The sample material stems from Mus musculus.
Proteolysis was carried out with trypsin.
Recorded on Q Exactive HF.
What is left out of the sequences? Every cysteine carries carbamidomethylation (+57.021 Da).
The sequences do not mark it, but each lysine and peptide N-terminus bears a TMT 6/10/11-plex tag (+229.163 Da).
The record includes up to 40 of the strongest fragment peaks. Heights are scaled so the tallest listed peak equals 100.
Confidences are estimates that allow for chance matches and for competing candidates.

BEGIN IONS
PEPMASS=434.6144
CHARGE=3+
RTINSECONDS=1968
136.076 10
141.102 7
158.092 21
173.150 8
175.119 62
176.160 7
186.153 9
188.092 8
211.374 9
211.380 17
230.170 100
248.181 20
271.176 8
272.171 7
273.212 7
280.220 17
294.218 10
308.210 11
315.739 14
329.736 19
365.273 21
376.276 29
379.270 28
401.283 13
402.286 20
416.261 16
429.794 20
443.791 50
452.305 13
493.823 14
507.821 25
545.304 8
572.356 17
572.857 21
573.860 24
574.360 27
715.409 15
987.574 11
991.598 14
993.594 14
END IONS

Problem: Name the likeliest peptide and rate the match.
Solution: KAVEQIR
Confidence: 99%

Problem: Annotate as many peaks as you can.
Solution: 230.170 is intact tag; 175.119 is y1; 443.791 is b4²⁺; 379.270 is b3²⁺; 507.821 is b5²⁺; 158.092 is y1-NH3; 329.736 is b2²⁺; 416.261 is y3; 715.409 is y6; 294.218 is b1²⁺; 271.176 is y2-NH3; 545.304 is y4

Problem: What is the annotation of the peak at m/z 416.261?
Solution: Ion y3 is the peak at m/z 416.261: the last 3 residues (QIR), charge 1+.

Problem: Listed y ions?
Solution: y1, y3, y4 and y6.

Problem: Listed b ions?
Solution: b1, b2, b3, b4 and b5.

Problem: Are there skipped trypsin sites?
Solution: The count is 1, after K1.